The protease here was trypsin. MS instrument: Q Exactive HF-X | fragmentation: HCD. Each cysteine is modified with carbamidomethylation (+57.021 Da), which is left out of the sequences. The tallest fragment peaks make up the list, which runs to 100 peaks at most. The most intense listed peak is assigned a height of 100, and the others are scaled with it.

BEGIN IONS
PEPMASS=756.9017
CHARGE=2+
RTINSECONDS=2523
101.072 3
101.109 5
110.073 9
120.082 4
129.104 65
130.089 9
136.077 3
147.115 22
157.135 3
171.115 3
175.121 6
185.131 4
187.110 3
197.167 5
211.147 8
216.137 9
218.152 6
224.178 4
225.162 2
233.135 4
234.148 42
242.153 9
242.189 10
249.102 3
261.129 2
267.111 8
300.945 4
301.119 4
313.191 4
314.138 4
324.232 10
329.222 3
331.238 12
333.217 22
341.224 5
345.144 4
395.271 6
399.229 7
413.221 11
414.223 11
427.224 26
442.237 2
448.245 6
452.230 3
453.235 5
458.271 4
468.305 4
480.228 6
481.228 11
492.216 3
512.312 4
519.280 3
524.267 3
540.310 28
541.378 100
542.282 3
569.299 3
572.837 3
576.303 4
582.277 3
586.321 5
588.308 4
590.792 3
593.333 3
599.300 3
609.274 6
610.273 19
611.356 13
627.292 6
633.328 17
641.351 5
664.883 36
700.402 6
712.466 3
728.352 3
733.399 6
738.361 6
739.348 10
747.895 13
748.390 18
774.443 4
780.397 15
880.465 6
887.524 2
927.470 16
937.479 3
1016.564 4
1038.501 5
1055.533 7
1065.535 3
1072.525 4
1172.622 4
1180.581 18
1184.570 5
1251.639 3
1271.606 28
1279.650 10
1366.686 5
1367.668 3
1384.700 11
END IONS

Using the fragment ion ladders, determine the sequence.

The uncharged mass of the precursor at m/z 756.9017 (2+) is 1511.789 Da.

The y-ion series, read from the C-terminus, with a start of 19.018 (water plus a proton):
y1 147.115: +128.097 = K
y2 234.148: +87.033 = S
y3 333.217: +99.069 = V
y4 448.245: +115.028 = D
y5 519.280: +71.035 = A
y6 576.303: +57.023 = G
y7 633.328: +57.025 = G
y8 780.397: +147.069 = F
y9 927.470: +147.073 = F
y10 1055.533: +128.063 = Q
y11 1184.570: +129.037 = E
y12 1271.606: +87.036 = S
y13 1384.700: +113.094 = L/I
End of the y ladder to MH+: 128.10 = K

Reading from the N-terminal end, the b series starts at a proton (1.007):
b2 242.189: +241.182 = maybe K + L/I; order not shown
b3 329.222: +87.033 = S
b4 458.271: +129.049 = E
b5 586.321: +128.050 = Q
b6 733.399: +147.078 = F
b7 880.465: +147.066 = F
b8 937.479: +57.014 = G
b ion 1065.535: +128.056 = maybe Q, or A + G; order not shown
b ion 1180.581: +115.046 = D
b ion 1279.650: +99.069 = V
b ion 1366.686: +87.036 = S
From the last b ion up to MH+ less water: 128.10 = K

This spectrum was matched to KLSEQFFGGADVSK, which has a computed mass of 1511.762 Da. The ladders do not distinguish L from I.

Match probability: 99%
Fragment matches: 101.072 -> imm Q; 101.109 -> a1; 120.082 -> imm F; 129.104 -> y1-H2O; 130.089 -> y1-NH3; 147.115 -> y1; 216.137 -> y2-H2O; 224.178 -> b2-H2O; 225.162 -> b2-NH3; 234.148 -> y2; 242.189 -> b2; 301.119 -> int. GGAD; 329.222 -> b3; 333.217 -> y3; 345.144 -> int. SEQ; 448.245 -> y4; 458.271 -> b4; 480.228 -> int. QFFG; 492.216 -> int. SEQF; 519.280 -> y5; 524.267 -> b10-H2O^2+; 569.299 -> b5-NH3; 576.303 -> y6; 582.277 -> b11-NH3^2+; 586.321 -> b5; 590.792 -> b11^2+; 627.292 -> y12-H2O^2+; 633.328 -> y7; 733.399 -> b6; 747.895 -> prec-H2O^2+; 748.390 -> prec-NH3^2+; 780.397 -> y8; 880.465 -> b7; 927.470 -> y9; 937.479 -> b8; 1038.501 -> y10-NH3; 1055.533 -> y10; 1065.535 -> b10; 1180.581 -> b11; 1184.570 -> y11; 1271.606 -> y12; 1279.650 -> b12; 1366.686 -> b13; 1367.668 -> y13-NH3; 1384.700 -> y13